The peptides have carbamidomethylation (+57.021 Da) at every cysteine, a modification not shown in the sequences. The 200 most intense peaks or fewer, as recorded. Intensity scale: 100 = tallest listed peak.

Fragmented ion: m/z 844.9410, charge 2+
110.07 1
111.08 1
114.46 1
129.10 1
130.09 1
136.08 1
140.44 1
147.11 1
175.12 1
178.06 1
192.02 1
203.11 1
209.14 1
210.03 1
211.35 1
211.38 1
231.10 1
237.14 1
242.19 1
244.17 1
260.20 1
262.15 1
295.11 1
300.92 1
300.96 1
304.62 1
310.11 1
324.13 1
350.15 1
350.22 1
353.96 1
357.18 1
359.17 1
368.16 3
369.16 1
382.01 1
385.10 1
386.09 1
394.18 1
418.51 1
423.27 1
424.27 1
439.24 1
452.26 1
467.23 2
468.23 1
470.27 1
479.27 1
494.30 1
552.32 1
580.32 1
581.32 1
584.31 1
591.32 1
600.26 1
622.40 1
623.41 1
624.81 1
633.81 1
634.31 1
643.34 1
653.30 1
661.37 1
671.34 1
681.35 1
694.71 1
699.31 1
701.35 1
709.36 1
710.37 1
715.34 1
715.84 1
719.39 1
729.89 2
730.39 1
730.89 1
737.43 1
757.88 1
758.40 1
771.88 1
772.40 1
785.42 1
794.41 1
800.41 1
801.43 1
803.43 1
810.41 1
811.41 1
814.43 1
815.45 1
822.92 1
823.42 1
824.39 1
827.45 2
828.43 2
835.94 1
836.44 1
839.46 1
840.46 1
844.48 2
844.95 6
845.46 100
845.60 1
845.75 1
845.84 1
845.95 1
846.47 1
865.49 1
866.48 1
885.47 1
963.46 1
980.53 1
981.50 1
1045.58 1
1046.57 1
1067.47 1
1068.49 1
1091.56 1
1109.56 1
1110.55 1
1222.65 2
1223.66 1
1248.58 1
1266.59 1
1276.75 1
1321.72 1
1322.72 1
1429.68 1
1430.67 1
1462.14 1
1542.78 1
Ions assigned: 147.11 y1, 260.20 y2, 423.27 y3, 494.30 y4, 622.40 y5, 737.43 y6, 865.49 y7, 1109.56 y9, 1222.65 y10, 1321.72 y11, 661.37 y11^2+, 729.89 y12^2+, 794.41 y13^2+, 231.10 b2, 368.16 b3, 467.23 b4, 580.32 b5, 709.36 b6, 824.39 b7, 1067.47 b9, 633.81 b11^2+, 1429.68 b12, 715.34 b12^2+, 771.88 b13^2+, 129.10 y1-18, 130.09 y1-17, 242.19 y2-18, 1091.56 y9-18, 350.15 b3-18, 624.81 b11-18^2+, 203.11 a2, 439.24 a4, 552.32 a5, 835.94 prec-18^2+, 209.14 internal HV-28, 237.14 internal HV, 350.22 internal HVI, 479.27 internal EHVI, 110.07 H immonium, 136.08 Y immonium, 111.08 H immonium 13C, 369.16 b3 13C, 468.23 b4 13C, 581.32 b5 13C, 623.41 y5 13C, 634.31 b11^2+ 13C, 715.84 b12^2+ 13C, 730.39 y12^2+ 13C, 730.89 y12^2+ 13C2, 836.44 prec-18^2+ 13C, 866.48 y7 13C, 1223.66 y10 13C, 1322.72 y11 13C, 1430.67 b12 13C
Best hit: TEHVIEDQDKAYLK (0.99)
Error: +15.2 ppm | Bond coverage: 13 of 13 | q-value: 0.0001 | From protein: Pyruvate kinase (pyk, A0A1D2LXA8) | Position in protein: 336-349 | Order not fixed by the main ion series: none

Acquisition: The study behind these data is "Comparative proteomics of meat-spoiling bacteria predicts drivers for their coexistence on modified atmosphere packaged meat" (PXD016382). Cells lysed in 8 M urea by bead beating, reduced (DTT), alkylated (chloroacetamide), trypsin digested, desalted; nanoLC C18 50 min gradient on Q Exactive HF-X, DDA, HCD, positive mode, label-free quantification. Proteolysis was carried out with trypsin. The fragmentation method was HCD, and the measurements were made on Q Exactive HF-X.